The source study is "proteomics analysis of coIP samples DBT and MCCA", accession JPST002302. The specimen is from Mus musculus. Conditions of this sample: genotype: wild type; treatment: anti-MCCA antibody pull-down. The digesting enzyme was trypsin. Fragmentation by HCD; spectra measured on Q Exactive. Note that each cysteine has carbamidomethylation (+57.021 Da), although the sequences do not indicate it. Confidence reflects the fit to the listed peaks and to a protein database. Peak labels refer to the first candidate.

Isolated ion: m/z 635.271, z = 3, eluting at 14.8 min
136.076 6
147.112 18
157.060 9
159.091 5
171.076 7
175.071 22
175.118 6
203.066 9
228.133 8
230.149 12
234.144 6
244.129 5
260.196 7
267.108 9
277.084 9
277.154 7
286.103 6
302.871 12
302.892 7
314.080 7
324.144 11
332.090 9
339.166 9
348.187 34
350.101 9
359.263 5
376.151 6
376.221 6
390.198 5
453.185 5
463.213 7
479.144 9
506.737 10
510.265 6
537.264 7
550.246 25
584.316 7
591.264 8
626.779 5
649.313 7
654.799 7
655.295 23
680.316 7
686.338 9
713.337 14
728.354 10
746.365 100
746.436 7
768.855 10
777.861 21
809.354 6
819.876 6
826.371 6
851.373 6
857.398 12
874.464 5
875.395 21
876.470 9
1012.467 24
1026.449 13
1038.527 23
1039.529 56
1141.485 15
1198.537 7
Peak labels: [(147.112, "y1"), (159.091, "immonium W"), (175.071, "a2"), (203.066, "b2"), (228.133, "int VQ"), (234.144, "y2"), (267.108, "int HE"), (277.084, "int M[+15.9949]E"), (286.103, "b3-CH4SO"), (324.144, "int WH"), (332.090, "b3-H2O"), (348.187, "y4"), (350.101, "b3"), (376.151, "int M[+15.9949]EV"), (453.185, "int WHE"), (463.213, "y5"), (479.144, "b4"), (506.737, "y10(2+)"), (550.246, "y6"), (591.264, "y11-NH3(2+)"), (649.313, "y7"), (654.799, "y12-H2O(2+)"), (655.295, "y12-NH3(2+)"), (713.337, "y13(2+)"), (728.354, "y8-H2O"), (746.365, "y8"), (768.855, "y14-H2O(2+)"), (777.861, "y14(2+)"), (851.373, "y15(2+)"), (857.398, "y9-H2O"), (1012.467, "y10"), (1198.537, "y11")]
Call: DSM[+15.9949]EVQWHEPVSDGGSK (90%)
Molecular formula: C79H118N22O31S
Calculated mass: 1902.8054 Da
Explained intensity: 59%
Cleavages seen: 12 of 16
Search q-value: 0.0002
Source protein: Titin (Ttn, A2ASS6)
Position in protein: 24144-24160
Species: Mus musculus
Measured neutral mass: 1902.791 Da
Residues whose order the peaks leave open: D1-S2, V5-Q6, H8-E9